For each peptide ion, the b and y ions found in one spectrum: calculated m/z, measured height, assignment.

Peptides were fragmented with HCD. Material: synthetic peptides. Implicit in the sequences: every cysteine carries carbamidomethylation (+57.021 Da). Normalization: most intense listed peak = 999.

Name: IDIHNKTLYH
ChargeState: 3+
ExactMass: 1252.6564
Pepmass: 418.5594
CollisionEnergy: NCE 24
peaks:
  570.793: 999  # y9^2
  513.280: 320  # y8^2
  456.738: 210  # y7^2
  156.077: 190  # y1
  229.118: 90  # b2
  775.410: 60  # y6
  319.140: 50  # y2
  533.272: 50  # y4
  388.208: 30  # y6^2
  432.224: 20  # y3
  479.261: 20  # b4
  661.367: 20  # y5
  822.447: 20  # b7
  267.140: 10  # y4^2
  411.727: 10  # b7^2
  912.469: 10  # y7

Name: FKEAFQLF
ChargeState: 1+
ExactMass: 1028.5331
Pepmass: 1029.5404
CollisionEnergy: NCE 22
peaks:
  864.461: 999  # b7
  751.377: 380  # b6
  623.319: 240  # b5
  476.250: 50  # b4
  754.377: 50  # y6
  625.334: 40  # y5
  405.213: 30  # b3
  882.472: 30  # y7

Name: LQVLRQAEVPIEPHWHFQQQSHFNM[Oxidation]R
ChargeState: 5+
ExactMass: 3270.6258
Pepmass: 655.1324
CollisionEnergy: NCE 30
peaks:
  745.682: 999  # y17^3
  242.150: 968  # b2
  632.622: 906  # y14^3
  938.542: 896  # b8
  948.429: 587  # y14^2
  831.373: 350  # y12^2
  738.333: 330  # y11^2
  1037.610: 330  # b9
  600.271: 278  # y13^3
  583.266: 216  # y4
  675.636: 196  # y15^3
  807.357: 196  # y6
  469.775: 185  # b8^2
  713.331: 155  # y16^3
  720.325: 155  # y5
  669.804: 144  # y10^2
  1118.019: 144  # y17^2
  175.119: 113  # y1
  436.197: 113  # y3
  360.666: 103  # y5^2
  899.903: 103  # y13^2
  1012.950: 103  # y15^2
  405.253: 93  # b7^2
  935.415: 93  # y7
  1069.492: 93  # y16^2
  809.499: 82  # b7
  1063.474: 72  # y8
  404.182: 62  # y6^2
  778.704: 62  # y18^3
  369.735: 31  # b6^2
  532.241: 31  # y8^2
  468.211: 21  # y7^2
  554.585: 21  # y12^3
  610.404: 21  # b5